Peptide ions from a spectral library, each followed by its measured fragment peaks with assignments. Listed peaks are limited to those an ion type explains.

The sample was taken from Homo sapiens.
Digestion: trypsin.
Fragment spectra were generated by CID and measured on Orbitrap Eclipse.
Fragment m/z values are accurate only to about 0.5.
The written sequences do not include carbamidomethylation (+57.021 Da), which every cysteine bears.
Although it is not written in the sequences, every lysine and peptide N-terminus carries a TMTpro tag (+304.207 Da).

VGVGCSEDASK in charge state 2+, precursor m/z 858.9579
404.28	33	b1
451.29	34	y1
538.31	23	y2
560.35	37	b3
609.42	99	y3
724.35	25	y4
777.38	21	b5
849.81	32	precursor-18(2+)
1108.46	100	b8
1109.46	42	b8 isotope
1157.41	55	y8
1179.48	23	b9
1266.58	29	b10
1313.50	97	y10
1314.52	34	y10 isotope
Estimated confidence: confident

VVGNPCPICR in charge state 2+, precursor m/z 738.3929
376.21	19	a1
404.32	59	b1
503.25	29	b2
545.23	17	y4
674.34	73	b4
729.48	29	precursor-18(2+)
802.30	53	y6
931.48	23	b6
973.43	60	y8
1072.39	100	y9
1073.37	39	y9 isotope
Estimated confidence: confident

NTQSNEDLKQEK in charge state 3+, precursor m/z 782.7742
451.27	12	y1
570.96	7	y4(2+)
580.36	9	y2
627.28	35	y5(2+)
648.35	5	b3
685.05	14	y6(2+)
708.37	13	y3
709.29	5	y3 isotope
749.53	6	y7(2+)
819.99	22	b9(2+)
883.78	12	b10(2+)
948.30	18	b11(2+)
964.63	8	y11(2+)
978.40	7	b6
1093.36	100	b7
1094.29	70	b7 isotope
Estimated confidence: confident

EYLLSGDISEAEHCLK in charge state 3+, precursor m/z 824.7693
431.42	49	y4(2+)
451.30	78	y1
564.41	78	y2
565.39	32	y2 isotope
639.50	30	y8(2+)
695.74	26	y9(2+)
710.39	58	b3
711.41	35	b3 isotope
724.45	100	y3
725.41	60	y3 isotope
797.45	31	b12-18(2+)
861.54	67	y4
862.52	34	y4 isotope
875.26	50	b13(2+)
990.55	26	y5
1082.57	65	b7
Estimated confidence: confident